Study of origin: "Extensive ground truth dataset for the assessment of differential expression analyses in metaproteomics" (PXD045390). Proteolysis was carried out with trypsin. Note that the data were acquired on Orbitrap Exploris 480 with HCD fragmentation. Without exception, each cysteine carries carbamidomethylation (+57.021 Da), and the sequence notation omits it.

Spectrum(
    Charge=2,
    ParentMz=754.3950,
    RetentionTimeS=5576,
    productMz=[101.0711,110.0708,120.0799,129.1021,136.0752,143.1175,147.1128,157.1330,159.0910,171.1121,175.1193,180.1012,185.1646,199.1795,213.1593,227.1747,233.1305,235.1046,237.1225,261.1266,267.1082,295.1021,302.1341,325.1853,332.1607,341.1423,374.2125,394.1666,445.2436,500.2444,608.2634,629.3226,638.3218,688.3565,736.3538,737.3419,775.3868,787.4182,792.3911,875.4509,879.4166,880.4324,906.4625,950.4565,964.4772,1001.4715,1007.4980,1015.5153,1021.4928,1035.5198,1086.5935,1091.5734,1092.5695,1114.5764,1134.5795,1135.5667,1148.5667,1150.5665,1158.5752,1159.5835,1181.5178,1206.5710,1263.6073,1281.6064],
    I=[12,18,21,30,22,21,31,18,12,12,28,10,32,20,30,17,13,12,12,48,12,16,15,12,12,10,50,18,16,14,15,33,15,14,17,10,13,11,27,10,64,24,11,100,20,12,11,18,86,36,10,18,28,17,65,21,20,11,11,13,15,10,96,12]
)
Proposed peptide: LLM[+15.9949]LAASYPEVER (secure)
Calculated monoisotopic mass: 1506.7752 Da | Backbone bonds with an ion: 8 of 12 | Neutral mass: 1506.775 Da | Residues whose order the peaks leave open: P9-E12
Peak assignments:
y1	175.1193
y5	629.3226
y6	792.3911
y7	879.4166
y8	950.4565
y9	1021.4928
y10	1134.5795
y11	1281.6064
b2	227.1747
b3	374.2125
y11-H2O	1263.6073
a2	199.1795
int(LM[+15.9949]-CO)	233.1305
int(LM[+15.9949])	261.1266
int(M[+15.9949]LA)	332.1607
int(LM[+15.9949]LA)	445.2436
Imm-Y	136.0752